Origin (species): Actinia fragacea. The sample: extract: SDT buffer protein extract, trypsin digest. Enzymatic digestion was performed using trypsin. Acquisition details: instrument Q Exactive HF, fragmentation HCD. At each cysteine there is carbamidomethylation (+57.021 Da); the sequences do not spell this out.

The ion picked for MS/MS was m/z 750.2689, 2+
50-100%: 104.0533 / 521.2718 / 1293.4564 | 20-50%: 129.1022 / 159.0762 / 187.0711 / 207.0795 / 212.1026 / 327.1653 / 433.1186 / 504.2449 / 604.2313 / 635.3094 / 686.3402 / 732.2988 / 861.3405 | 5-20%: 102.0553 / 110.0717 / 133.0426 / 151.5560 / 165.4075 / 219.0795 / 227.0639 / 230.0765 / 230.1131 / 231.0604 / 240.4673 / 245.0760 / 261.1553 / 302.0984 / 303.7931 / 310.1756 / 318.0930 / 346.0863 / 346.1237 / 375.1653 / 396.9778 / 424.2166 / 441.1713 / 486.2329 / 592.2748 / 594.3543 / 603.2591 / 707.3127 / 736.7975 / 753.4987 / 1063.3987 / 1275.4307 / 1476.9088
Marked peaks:
mz,ion
207.0795,y2
603.2591,b5
732.2988,b6
861.3405,b7
1063.3987,b9
1293.4564,b11
1275.4307,b11-H2O
318.0930,SDD internal
346.0863,DDD internal
346.1237,EES internal
433.1186,SDDD internal
102.0553,imm E
104.0533,imm M
Putative IDs:
1. KEESEEESDDDMG, good, 85%
Molecular formula: C56H86N14O32S; Precursor error: -1.4 ppm; Cleavages seen: 5 of 12; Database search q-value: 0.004; Protein: Large ribosomal subunit protein P1 (LOC116286508, A0A6P8H8Z8); Protein positions: 94-106; Order not fixed by the main ion series: K1-E5, S8-D9, M12-G13